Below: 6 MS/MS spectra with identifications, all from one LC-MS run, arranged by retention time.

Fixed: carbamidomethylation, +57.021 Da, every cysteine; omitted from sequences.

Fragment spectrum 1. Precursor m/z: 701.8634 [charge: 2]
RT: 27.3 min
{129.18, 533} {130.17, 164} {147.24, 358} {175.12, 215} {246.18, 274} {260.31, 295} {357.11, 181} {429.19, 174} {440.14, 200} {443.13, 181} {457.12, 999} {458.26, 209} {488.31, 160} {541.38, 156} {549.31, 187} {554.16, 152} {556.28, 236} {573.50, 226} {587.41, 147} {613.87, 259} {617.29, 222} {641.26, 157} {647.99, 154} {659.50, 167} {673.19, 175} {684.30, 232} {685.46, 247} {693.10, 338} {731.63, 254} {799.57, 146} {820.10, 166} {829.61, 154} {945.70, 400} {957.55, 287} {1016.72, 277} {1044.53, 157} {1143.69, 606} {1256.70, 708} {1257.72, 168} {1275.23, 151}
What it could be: {"AGEEAVDRESVLK": "99%"}
Monoisotopic mass: 1401.7100 Da; Mass error: +1.6 ppm; Explained intensity: 46%; Protein: LON peptidase substrate-binding domain-containing protein (BK022_18675, A0A1S1P367); Organism: Methylorubrum extorquens
Ions assigned:
* 147.24 = y1 +K
* 260.31 = y2 +L
* 731.63 = y6
* 945.70 = y8 +VD
* 1016.72 = y9 +A
* 573.50 = y10++ +E
* 129.18 = b2 +AG
* 458.26 = b5 +EEA
* 957.55 = b9
* 1044.53 = b10 +S
* 1143.69 = b11 +V
* 1256.70 = b12 +L
* 829.61 = y7-NH3
* 693.10 = precursor-H2O++

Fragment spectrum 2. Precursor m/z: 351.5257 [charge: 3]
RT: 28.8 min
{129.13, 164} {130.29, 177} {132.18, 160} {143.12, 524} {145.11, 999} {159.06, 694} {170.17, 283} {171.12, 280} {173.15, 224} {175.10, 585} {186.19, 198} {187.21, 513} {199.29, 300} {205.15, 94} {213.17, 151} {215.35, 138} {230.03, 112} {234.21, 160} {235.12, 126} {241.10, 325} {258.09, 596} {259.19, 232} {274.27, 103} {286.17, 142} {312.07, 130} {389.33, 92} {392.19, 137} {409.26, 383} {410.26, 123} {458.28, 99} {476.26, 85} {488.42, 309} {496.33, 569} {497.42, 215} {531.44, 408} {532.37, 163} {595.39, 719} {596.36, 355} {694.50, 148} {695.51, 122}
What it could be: {"TAWVVSPHR": "99%"}
Monoisotopic mass: 1051.5563 Da; Mass error: -1.0 ppm; Explained intensity: 47%; Protein: dTDP-4-dehydrorhamnose reductase (rfbD, A0AAX3WPJ2); Organism: Methylorubrum extorquens
Ions assigned:
* 175.10 = y1 +R
* 409.26 = y3 +PH
* 205.15 = y3++
* 496.33 = y4 +S
* 595.39 = y5 +V
* 694.50 = y6 +V
* 476.26 = y8++ +AW
* 173.15 = b2 +TA
* 458.28 = b4 +WV
* 145.11 = a2
* 159.06 = imm. W
* 410.26 = y3 isotope
* 497.42 = y4 isotope
* 596.36 = y5 isotope

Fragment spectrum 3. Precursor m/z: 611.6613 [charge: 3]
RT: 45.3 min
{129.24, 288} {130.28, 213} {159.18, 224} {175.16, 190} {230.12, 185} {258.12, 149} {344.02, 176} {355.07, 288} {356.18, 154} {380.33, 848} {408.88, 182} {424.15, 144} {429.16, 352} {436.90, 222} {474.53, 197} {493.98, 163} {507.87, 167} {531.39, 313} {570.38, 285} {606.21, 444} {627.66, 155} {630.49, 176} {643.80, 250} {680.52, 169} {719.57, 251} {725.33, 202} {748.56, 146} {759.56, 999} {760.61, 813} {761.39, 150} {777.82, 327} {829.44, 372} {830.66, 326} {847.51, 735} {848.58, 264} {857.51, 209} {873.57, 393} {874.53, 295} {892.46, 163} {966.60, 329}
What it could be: {"EGAKYVAAGINPMDLKR": "90%"}
Monoisotopic mass: 1831.9615 Da; Mass error: +0.3 ppm; Explained intensity: 45%
Ions assigned:
* 175.16 = y1 +R
* 531.39 = y4 +DLK
* 759.56 = y6 +PM
* 380.33 = y6++
* 873.57 = y7 +N
* 493.98 = y8++ +I
* 429.16 = y12+++
* 258.12 = b3 +EGA
* 719.57 = b7
* 847.51 = b9 +AG
* 424.15 = b9++
* 630.49 = b6-H2O
* 159.18 = a2
* 230.12 = a3
* 848.58 = b9 isotope

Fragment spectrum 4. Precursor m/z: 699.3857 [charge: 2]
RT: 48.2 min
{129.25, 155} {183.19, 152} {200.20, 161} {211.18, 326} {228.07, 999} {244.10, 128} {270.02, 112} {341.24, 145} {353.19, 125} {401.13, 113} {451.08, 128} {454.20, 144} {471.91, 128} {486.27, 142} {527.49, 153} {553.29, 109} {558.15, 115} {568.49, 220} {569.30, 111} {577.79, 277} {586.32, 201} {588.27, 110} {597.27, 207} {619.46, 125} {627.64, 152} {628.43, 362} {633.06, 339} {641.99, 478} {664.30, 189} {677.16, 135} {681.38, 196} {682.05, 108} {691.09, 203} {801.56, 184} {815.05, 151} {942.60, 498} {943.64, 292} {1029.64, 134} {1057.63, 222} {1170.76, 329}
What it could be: {"VQLDPQTGAIVEK": "90%"}
Monoisotopic mass: 1396.7562 Da; Mass error: +0.5 ppm; Explained intensity: 44%
Ions assigned:
* 942.60 = y9
* 471.91 = y9++
* 1057.63 = y10 +D
* 1170.76 = y11 +L
* 586.32 = y11++
* 228.07 = b2 +VQ
* 341.24 = b3 +L
* 553.29 = b5 +DP
* 681.38 = b6 +Q
* 211.18 = b2-NH3
* 664.30 = b6-NH3
* 200.20 = a2
* 943.64 = y9 isotope

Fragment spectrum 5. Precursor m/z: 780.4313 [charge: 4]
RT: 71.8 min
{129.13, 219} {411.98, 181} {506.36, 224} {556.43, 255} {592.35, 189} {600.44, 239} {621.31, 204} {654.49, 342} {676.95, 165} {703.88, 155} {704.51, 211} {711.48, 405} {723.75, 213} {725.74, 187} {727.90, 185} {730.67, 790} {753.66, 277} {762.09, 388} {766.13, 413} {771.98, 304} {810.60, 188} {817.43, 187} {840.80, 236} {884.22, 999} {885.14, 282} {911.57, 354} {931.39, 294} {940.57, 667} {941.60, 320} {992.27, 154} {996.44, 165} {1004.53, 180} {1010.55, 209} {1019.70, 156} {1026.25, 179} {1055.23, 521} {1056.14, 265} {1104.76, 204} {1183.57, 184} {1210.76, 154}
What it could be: {"KISPEVVSAVTQIDEPSKLADTVGSHLAVK": "90%"}
Monoisotopic mass: 3117.6921 Da; Mass error: +1.3 ppm; Explained intensity: 51%; Protein: Lon protease (lon, A0AAX3WQH4); Organism: Methylorubrum extorquens
Ions assigned:
* 711.48 = y7
* 810.60 = y8 +V
* 1210.76 = y12
* 762.09 = y15++ +PSK
* 884.22 = y17++ +DE
* 940.57 = y18++ +I
* 1004.53 = y19++ +Q
* 1055.23 = y20++ +T
* 703.88 = y20+++
* 1183.57 = y23++ +SAV
* 1010.55 = b10
* 556.43 = b11++ +T
* 676.95 = b13++ +QI
* 129.13 = y1-H2O
* 654.49 = y6 or b6
* 753.66 = b7 or y15-NH3++
* 911.57 = y9 or b9
* 1104.76 = b21++ or y21++

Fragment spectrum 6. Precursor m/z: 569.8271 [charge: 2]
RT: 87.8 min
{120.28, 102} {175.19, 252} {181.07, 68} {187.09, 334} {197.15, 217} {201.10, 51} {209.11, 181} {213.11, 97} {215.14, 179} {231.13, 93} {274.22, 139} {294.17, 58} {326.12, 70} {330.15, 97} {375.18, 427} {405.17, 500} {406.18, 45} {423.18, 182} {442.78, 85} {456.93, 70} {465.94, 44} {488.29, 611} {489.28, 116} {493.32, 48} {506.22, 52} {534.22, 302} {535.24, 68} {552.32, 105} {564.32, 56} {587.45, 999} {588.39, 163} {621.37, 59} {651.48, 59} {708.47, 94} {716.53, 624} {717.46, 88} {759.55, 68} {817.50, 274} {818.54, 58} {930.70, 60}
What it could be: {"(pyro)-QPLTEVLTVR": "99%"}
Monoisotopic mass: 1137.6394 Da; Mass error: +0.2 ppm; Explained intensity: 75%; Protein: L,D-transpeptidase (KEC54_14920, A0A2N9AQX6); Organism: Methylorubrum extorquens
Ions assigned:
* 175.19 = y1 +R
* 274.22 = y2 +V
* 375.18 = y3 +T
* 488.29 = y4 +L
* 587.45 = y5 +V
* 716.53 = y6 +E
* 817.50 = y7 +T
* 930.70 = y8 +L
* 465.94 = y8++
* 209.11 = b2 +(pyro)-QP
* 423.18 = b4 +LT
* 552.32 = b5 +E
* 651.48 = b6 +V
* 456.93 = y8-H2O++
* 405.17 = b4-H2O
* 534.22 = b5-H2O
* 181.07 = a2
* 294.17 = a3
* 489.28 = y4 isotope
* 588.39 = y5 isotope
* 717.46 = y6 isotope
* 818.54 = y7 isotope

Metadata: The analysed material came from Methylorubrum extorquens PA1. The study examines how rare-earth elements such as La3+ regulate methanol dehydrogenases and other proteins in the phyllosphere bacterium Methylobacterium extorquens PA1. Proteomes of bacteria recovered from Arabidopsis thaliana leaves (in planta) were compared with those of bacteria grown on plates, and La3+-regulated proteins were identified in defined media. Digested with trypsin. Precursors were fragmented using HCD; instrument: Orbitrap Fusion. Low-resolution MS/MS; allow 0.5 m/z on fragment masses.